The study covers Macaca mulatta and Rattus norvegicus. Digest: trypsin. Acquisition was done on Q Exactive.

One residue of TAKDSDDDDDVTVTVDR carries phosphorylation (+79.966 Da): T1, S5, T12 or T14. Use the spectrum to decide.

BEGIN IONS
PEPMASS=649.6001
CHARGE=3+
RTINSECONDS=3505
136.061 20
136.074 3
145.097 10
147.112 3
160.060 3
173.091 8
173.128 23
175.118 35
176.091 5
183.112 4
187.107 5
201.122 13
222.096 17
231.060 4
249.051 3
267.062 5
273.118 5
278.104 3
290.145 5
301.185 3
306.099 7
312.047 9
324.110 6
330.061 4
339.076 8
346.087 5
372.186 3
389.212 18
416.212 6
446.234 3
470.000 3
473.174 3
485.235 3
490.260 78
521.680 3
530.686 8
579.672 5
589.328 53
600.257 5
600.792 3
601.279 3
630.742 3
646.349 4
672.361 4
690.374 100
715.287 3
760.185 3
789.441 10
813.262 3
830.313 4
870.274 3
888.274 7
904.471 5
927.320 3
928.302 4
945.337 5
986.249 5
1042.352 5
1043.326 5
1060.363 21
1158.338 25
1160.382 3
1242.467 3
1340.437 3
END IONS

Judged by b2 at 173.091, b3 at 301.185 and b4 at 416.212, the fit is to S5 and not to T1. y6 at 690.374, y7 at 789.441 and b10 at 1158.338 will fit S5 but will not fit T12. The assignment to S5 agrees with y4 at 490.260, y5 at 589.328 and y6 at 690.374, while the assignment to T14 does not. TAKDS[Phospho]DDDDDVTVTVDR, with S5 as the site.

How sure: 0.99
Assigned peaks:
175.118: y1
290.145: y2
389.212: y3
490.260: y4
589.328: y5
690.374: y6
789.441: y7
904.471: y8
173.091: b2
301.185: b3
416.212: b4
813.262: b7
1158.338: b10
579.672: b10^2
273.118: y2-NH3
372.186: y3-NH3
672.361: y6-H2O
485.235: b5-H3PO4
600.257: b6-H3PO4
715.287: b7-H3PO4
830.313: b8-H3PO4
945.337: b9-H3PO4
473.174: b9-H3PO4^2
1060.363: b10-H3PO4
530.686: b10-H3PO4^2
1340.437: b12-H2O
630.742: b12-H3PO4^2
145.097: a2
173.128: internal VT-CO
183.112: internal VT-H2O
201.122: internal VT
231.060: internal DD
346.087: internal DDD